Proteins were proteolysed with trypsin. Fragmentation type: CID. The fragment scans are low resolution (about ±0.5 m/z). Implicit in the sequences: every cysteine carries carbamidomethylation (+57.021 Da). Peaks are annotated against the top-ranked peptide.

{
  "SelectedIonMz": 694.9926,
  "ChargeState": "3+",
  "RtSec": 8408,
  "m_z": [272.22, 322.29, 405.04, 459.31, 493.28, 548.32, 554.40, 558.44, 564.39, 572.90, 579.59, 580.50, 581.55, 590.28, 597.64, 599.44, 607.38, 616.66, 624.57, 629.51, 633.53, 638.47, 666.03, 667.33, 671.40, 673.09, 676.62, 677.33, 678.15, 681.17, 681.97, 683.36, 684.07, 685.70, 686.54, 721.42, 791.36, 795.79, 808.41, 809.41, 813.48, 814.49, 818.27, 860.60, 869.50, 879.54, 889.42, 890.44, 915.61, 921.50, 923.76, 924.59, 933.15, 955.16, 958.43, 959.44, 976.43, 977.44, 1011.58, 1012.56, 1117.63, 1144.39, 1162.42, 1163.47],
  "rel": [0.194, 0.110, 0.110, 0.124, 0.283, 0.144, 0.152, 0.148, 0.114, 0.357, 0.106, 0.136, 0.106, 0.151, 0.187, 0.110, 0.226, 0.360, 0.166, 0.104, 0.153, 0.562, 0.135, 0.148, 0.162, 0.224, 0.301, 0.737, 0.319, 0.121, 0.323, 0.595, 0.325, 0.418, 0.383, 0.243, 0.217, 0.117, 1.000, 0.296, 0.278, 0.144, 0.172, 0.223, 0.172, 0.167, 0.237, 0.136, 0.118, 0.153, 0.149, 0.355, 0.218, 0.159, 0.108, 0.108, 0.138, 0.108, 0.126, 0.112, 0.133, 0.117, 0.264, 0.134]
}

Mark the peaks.
322.29 y2; 493.28 y4; 554.40 y9 2+; 572.90 b10-H2O 2+; 590.28 b5; 607.38 y5; 629.51 b11-H2O 2+; 633.53 y11 2+; 638.47 b11 2+; 677.33 a6; 681.97 b12 2+; 721.42 y6; 791.36 y7-NH3; 795.79 b14 2+; 808.41 y7; 809.41 y7 isotope; 889.42 b8; 890.44 b8 isotope; 921.50 y8; 933.15 y16 2+; 955.16 b17 2+; 958.43 b9-H2O; 976.43 b9; 977.44 b9 isotope

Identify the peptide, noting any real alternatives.
AFQDQDLASWLSNNGNFR
Confidence in the match: confident

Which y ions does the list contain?
y2, y4, y5, y6, y7, y8, y9, y11 and y16.

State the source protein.
Threonine synthase-like 1 (CGI_10009616, K1PRV2), residues 603 to 620 (shared; other genes: 3).

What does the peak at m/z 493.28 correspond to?
The identity of the m/z 493.28 peak is y4: the last 4 residues (GNFR), charge 1+.